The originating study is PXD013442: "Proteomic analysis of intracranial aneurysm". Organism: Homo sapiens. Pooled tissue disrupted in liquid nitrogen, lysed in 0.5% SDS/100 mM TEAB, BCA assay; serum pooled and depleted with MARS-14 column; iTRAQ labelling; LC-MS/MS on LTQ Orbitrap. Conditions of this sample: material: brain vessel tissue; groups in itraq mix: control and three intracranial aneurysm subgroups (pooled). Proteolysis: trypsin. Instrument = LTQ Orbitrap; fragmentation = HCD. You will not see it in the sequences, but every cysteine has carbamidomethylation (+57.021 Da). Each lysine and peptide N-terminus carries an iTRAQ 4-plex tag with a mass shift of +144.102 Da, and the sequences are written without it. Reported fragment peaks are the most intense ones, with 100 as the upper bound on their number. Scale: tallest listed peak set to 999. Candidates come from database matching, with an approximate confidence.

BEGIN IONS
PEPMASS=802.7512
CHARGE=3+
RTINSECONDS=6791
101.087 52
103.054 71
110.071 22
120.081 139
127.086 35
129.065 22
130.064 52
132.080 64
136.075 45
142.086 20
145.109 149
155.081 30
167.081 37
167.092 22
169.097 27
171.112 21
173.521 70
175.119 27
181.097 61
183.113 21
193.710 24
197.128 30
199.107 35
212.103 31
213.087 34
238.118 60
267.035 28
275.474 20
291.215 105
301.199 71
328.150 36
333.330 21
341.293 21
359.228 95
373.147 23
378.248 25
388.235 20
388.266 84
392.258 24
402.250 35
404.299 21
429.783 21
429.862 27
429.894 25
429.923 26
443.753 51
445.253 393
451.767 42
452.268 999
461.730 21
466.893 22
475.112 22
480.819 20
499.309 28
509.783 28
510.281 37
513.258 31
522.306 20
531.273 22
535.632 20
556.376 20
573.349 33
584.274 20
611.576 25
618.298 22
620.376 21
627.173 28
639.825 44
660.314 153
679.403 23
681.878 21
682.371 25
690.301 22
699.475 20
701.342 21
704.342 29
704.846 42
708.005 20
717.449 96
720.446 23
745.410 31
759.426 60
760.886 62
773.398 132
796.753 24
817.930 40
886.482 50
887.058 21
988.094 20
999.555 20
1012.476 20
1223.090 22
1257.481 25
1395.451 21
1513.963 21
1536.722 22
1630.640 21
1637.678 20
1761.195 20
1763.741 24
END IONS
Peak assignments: 291.215 (y1); 388.235 (y2); 445.253 (y3); 717.449 (y4); 359.228 (y4(2+)); 452.268 (y5(2+)); 509.783 (y6(2+)); 639.825 (y8(2+)); 704.342 (y9(2+)); 760.886 (y10(2+)); 531.273 (b4); 660.314 (b5); 773.398 (b6); 886.482 (b7); 443.753 (y5-NH3(2+)); 513.258 (b4-H2O); 796.753 (precursor-H2O(3+)); 127.086 (internal GP-CO); 155.081 (internal GP); 171.112 (internal PT-CO); 181.097 (internal PT-H2O); 199.107 (internal PT); 328.150 (internal PTE); 145.109 (tag ion); 704.846 (y9(2+) iso1)
First choice: MGPTELLIEMEDWKGD[Dehydrated]K
Estimated confidence: 0.90
Elemental formula: C99[13C]9H172N23[15N]3O31S2; Monoisotopic mass: 2405.2336 Da; Error: -0.8 ppm; Intensity explained: 54%; Bonds covered: 12 of 16; Source protein: Fibrinogen beta chain (FGB, P02675); Taxon: Homo sapiens; Order not fixed by the main ion series: M1-T4, M10-E11